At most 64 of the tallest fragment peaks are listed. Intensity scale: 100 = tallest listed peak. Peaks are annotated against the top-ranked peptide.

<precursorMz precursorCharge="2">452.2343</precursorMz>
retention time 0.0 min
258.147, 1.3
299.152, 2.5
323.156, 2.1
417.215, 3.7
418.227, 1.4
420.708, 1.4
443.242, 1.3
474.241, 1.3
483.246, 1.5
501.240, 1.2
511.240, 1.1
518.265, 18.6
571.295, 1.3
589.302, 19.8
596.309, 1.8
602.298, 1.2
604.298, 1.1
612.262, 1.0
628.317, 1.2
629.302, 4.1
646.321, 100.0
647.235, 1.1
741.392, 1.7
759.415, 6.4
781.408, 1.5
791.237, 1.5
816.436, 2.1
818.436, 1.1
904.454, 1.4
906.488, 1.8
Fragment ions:
| m/z | ion |
|---|---|
| 417.215 | y3 +QNR |
| 518.265 | y4 +T |
| 589.302 | y5 +A |
| 646.321 | y6 +G |
| 759.415 | y7 +L |
| 816.436 | y8 +G |
| 258.147 | b3 +SGL |
| 501.240 | y4-NH3 |
| 571.295 | y5-H2O |
| 628.317 | y6-H2O |
| 629.302 | y6-NH3 |
| 741.392 | y7-H2O |
Interpretation: SGLGATQNR (99%)
Calculated mass: 902.4570 Da
Matched intensity: 86%
Bonds covered: 6 of 8
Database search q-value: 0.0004
Observed mass: 902.454 Da
Residues the ladder does not order: Q7-R9

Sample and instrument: Cleaved with trypsin. Data acquired on timsTOF Pro.